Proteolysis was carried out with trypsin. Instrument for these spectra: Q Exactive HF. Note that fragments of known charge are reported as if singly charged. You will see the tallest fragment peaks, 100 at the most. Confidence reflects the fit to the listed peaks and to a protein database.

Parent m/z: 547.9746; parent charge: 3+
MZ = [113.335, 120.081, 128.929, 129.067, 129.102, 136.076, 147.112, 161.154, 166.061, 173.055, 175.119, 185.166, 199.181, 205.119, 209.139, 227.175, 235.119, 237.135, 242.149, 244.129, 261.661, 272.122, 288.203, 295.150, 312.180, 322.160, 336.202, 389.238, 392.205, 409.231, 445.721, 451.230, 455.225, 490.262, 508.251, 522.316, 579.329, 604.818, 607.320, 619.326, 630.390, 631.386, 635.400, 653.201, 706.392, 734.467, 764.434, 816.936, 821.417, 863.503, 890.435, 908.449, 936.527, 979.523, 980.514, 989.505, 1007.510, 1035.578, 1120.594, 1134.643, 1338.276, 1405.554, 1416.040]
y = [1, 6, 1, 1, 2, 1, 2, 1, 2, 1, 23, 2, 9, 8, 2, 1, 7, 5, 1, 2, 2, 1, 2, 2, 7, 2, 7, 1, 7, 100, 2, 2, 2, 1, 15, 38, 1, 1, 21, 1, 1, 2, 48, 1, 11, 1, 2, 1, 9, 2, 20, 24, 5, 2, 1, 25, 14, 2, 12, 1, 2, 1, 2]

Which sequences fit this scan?
N(deam)GVVHVVDSVLLPHR
Estimated probability: 98%

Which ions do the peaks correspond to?
175.119 = y1+, 312.180 = y2+, 409.231 = y3+, 205.119 = y3++, 522.316 = y4+, 261.661 = y4++, 635.400 = y5+, 734.467 = y6+, 936.527 = y8+, 173.055 = b2+, 272.122 = b3+, 508.251 = b5+, 607.320 = b6+, 706.392 = b7+, 821.417 = b8+, 908.449 = b9+, 1007.510 = b10+, 1120.594 = b11+, 295.150 = y2-NH3+, 392.205 = y3-NH3+, 890.435 = b9-H2O+, 445.721 = b9-H2O++, 989.505 = b10-H2O+, 244.129 = a3+, 579.329 = a6+, 979.523 = a10+, 199.181 = LL-CO internal, 209.139 = VH-CO internal, 227.175 = LL internal, 235.119 = PH internal, 237.135 = VH internal, 336.202 = VVH internal, 451.230 = HVVD internal

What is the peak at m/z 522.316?
Ion: y4+. m/z: 522.316. Corresponds to the last 4 residues (LPHR), charge 1+.

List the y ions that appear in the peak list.
y1, y2, y3, y4, y5, y6 and y8.

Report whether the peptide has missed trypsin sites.
None.